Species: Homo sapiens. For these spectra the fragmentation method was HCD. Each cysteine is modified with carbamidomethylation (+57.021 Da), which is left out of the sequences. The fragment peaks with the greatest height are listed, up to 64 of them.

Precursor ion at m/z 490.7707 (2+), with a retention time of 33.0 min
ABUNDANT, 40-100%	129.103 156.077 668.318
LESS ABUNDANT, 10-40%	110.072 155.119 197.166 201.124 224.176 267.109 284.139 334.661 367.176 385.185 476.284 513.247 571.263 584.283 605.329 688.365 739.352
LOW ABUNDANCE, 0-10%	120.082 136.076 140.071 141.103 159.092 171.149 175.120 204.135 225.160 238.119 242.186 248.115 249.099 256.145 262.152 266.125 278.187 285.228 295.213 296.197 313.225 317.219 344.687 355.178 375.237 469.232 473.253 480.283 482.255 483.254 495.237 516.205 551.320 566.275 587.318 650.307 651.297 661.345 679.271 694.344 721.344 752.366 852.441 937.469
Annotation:
156.077,y1
284.139,y2
385.185,y3
571.263,y4
668.318,y5
334.661,y5 2+
739.352,y6
852.441,y7
242.186,b2
313.225,b3
266.125,y2-H2O
267.109,y2-NH3
367.176,y3-H2O
650.307,y5-H2O
651.297,y5-NH3
721.344,y6-H2O
224.176,b2-H2O
225.160,b2-NH3
295.213,b3-H2O
296.197,b3-NH3
285.228,a3
482.255,precursor-NH3 2+
355.178,int. APW
513.247,int. PWTQ
110.072,imm H
159.092,imm W
Putative peptide: KIAPWTQH
P(correct): 99%
Mods: none | Monoisotopic mass: 979.5240 Da | Precursor error: +3.0 ppm | Intensity explained: 49% | Bonds covered: 7 of 7 | From protein: Polyphosphoinositide phosphatase (FIG4, Q92562) | Protein positions: 559-566 | Species: Homo sapiens